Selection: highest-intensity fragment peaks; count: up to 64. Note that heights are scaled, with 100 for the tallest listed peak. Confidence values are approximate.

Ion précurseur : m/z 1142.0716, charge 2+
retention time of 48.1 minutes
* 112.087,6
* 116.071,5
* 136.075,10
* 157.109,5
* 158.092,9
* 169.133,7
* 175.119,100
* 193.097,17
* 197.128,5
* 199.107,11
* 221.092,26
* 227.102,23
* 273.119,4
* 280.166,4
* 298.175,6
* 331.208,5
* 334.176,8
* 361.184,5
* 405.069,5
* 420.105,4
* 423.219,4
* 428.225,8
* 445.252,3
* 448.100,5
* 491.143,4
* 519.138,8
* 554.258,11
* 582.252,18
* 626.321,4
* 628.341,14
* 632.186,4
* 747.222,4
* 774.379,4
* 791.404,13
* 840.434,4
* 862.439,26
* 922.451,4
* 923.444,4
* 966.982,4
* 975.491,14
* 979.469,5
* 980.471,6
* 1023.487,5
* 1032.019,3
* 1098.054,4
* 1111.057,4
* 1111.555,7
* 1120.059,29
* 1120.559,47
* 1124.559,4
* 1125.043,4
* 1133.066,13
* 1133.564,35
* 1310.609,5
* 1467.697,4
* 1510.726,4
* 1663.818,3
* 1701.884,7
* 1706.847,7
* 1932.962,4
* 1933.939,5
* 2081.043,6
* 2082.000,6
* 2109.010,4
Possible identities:
1. GYLPEPVTVTWNSGTLTNGVR with a sodium ion in place of a proton (+21.982 Da); the site is not settled - 0.40
Neutral mass: 2282.129 Da
Matched peaks: 112.087 imm. R-NH3; 136.075 imm. Y; 157.109 y1-H2O; 158.092 y1-NH3; 169.133 int(PV-CO); 175.119 y1; 193.097 a2; 197.128 int(PV); 221.092 b2; 273.119 int(TNG); 280.166 int(PVT-H2O); 298.175 int(PVT); 331.208 y3; 334.176 b3; 428.225 y4-NH3; 445.252 y4; 554.258 a5; 582.252 b5; 966.982 y18-NH3++; 975.491 y18++; 1032.019 y19++; 1133.066 parent-H2O++; 1133.564 parent-NH3++; 1701.884 y16; 1932.962 y18-NH3; 2109.010 b20

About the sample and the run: Sample organism: Mus musculus. Protease used: trypsin. Spectra were recorded on Q Exactive HF using HCD fragmentation.